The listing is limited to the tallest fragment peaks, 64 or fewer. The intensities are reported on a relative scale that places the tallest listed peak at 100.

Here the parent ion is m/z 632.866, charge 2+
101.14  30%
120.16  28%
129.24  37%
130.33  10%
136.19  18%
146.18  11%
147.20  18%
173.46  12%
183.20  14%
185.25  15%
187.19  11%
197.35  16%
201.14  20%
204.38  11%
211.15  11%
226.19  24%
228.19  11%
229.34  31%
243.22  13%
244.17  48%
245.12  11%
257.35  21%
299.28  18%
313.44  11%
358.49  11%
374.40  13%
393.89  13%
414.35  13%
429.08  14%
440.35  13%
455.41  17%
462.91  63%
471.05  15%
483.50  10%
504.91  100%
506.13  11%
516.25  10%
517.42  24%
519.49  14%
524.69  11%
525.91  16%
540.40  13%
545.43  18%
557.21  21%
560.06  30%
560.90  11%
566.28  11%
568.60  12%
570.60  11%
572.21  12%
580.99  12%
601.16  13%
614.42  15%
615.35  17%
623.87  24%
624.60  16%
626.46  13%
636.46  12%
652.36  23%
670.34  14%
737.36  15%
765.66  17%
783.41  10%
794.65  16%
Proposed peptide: GAQPQILEAIPK (confidence 99%)
Modifications: none; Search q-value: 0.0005; Protein: Glutamate-rich protein 5 (Erich5, Q8K0S2); Location: 197-208; Taxon: Mus musculus; Measured neutral mass: 1263.717 Da
Ion assignments: a2 (101.14); b2 or y1-H2O (129.24); y1 (147.20); y2-H2O (226.19); a3 (229.34); y2 (244.17); b3 (257.35); y9^2 (504.91); y5-NH3 (540.40); y5 (557.21); precursor-H2O^2 (623.87); y6 (670.34); y7 (783.41)

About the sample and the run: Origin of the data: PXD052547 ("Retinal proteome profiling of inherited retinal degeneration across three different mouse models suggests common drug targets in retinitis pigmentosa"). Taxon: Mus musculus. Conditions of this sample: material: retina; genotype: RhoP23H/WT heterozygous; health: retinitis pigmentosa model (autosomal dominant). The protease used was trypsin. Fragmentation: HCD; instrument: Orbitrap Fusion Lumos. Low-resolution MS/MS; allow 0.5 m/z on fragment masses.